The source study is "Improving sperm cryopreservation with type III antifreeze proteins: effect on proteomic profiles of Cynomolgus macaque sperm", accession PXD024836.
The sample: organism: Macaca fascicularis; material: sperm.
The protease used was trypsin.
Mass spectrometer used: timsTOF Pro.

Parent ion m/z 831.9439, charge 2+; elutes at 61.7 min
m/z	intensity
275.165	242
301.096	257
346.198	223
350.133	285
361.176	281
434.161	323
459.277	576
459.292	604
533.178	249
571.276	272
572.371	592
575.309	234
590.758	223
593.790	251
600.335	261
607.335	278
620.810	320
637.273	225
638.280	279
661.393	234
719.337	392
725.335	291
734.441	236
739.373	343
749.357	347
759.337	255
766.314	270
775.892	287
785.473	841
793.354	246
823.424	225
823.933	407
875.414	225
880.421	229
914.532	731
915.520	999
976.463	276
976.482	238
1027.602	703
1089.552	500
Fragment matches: 275.165: y2 | 346.198: y3 | 459.292: y4 | 572.371: y5 | 785.473: y7 | 914.532: y8 | 1027.602: y9 | 749.357: b7 | 607.335: y11-H2O++ | 823.424: precursor-NH3++ | 823.933: precursor-NH3++ 13C
Putative IDs: {"LASC(cam)GFLENVILAQK": "good"}
Modified residues: carbamidomethylation on C4
Precursor mass error: -4.7 ppm
Intensity explained: 36%
Bond coverage: 7 of 14
Precursor neutral mass: 1661.873 Da
Residues whose order the peaks leave open: L1-F6, N9-V10, Q14-K15